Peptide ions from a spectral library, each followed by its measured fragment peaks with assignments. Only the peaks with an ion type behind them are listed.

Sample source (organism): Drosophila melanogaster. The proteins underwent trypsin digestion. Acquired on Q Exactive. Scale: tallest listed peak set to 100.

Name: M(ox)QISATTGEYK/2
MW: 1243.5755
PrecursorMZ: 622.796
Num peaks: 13
101.07 20 immonium Q
129.10 42 y1-H2O
130.09 12 y1-NH3
136.08 24 immonium Y
147.11 37 y1
259.07 10 b2-NH3
276.10 43 b2
310.18 7 y2
325.19 9 b3-CH4SO
389.19 30 b3
698.34 18 y6
856.41 100 y8
969.48 62 y9
Posterior probability: 0.99

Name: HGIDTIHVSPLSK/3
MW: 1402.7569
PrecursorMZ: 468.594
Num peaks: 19
110.07 100 immonium H
129.10 22 y1-H2O
130.09 20 y1-NH3
143.12 12 int GI-CO
147.11 18 y1
171.11 10 int GI
195.09 8 b2
216.13 5 y2-H2O
234.14 21 y2
423.20 6 b4
444.28 15 y4
480.75 17 b9(2+)
531.30 17 y5
619.31 18 b6-H2O
630.38 9 y6
637.33 23 b6
767.44 12 y7
774.39 36 b7
1057.55 10 b10
Posterior probability: 0.99

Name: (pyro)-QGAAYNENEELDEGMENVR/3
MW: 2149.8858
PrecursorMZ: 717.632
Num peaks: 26
102.06 17 immonium E
136.08 32 immonium Y
175.12 24 y1
212.10 4 a3
217.08 6 int DE-CO
229.12 6 int LD
240.10 8 b3
244.09 19 int NE
245.08 14 int DE
278.11 6 int YN
283.14 28 a4
311.13 43 b4
355.13 6 int ENE-H2O
373.13 8 int ENE
388.23 14 y3
446.20 10 a5
474.20 15 b5
517.27 35 y4
648.31 13 y5
705.33 100 y6
816.36 6 y7-H2O
834.38 40 y7
949.40 79 y8
960.36 17 b9
1062.48 17 y9
1191.54 4 y10
Posterior probability: 0.99